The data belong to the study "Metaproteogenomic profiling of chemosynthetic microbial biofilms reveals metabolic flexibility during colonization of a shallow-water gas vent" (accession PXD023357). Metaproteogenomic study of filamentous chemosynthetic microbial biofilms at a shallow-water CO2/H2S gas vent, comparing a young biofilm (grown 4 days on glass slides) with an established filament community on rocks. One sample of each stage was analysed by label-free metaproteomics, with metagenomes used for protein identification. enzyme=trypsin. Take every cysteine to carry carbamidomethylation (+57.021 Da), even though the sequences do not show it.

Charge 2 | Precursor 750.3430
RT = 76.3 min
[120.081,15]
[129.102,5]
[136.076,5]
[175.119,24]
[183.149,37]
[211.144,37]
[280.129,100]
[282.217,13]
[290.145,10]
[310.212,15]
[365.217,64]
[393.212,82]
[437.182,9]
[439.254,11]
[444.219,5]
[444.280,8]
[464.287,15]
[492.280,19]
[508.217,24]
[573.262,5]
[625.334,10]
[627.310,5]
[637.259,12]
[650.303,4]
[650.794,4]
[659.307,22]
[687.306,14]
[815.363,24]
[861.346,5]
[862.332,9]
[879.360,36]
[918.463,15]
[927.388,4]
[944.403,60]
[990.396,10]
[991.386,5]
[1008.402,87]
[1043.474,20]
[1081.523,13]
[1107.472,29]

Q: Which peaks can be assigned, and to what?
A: 175.12 y1 | 290.15 y2 | 437.18 y3 | 508.22 y4 | 637.26 y5 | 879.36 y7 | 1008.40 y8 | 1107.47 y9 | 659.31 y11^2+ | 280.13 b3 | 393.21 b4 | 492.28 b5 | 444.22 y4-64 | 573.26 y5-64 | 687.31 y6-64 | 815.36 y7-64 | 861.35 y7-18 | 862.33 y7-17 | 944.40 y8-64 | 990.40 y8-18 | 991.39 y8-17 | 1043.47 y9-64 | 627.31 y11-64^2+ | 650.30 y11-18^2+ | 650.79 y11-17^2+ | 365.22 a4 | 464.29 a5 | 183.15 internal PL-28 | 211.14 internal PL | 310.21 internal PLV | 439.25 internal PLVE

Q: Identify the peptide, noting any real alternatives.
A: (-17.03)-QAPLVEQNEAM(+15.99)DR
Estimated confidence: 0.99

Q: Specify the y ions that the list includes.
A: y1, y2, y3, y4, y5, y7, y8, y9 and y11.

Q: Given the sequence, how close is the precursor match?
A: By calculation the m/z is 750.3434, which means an error of -0.5 ppm.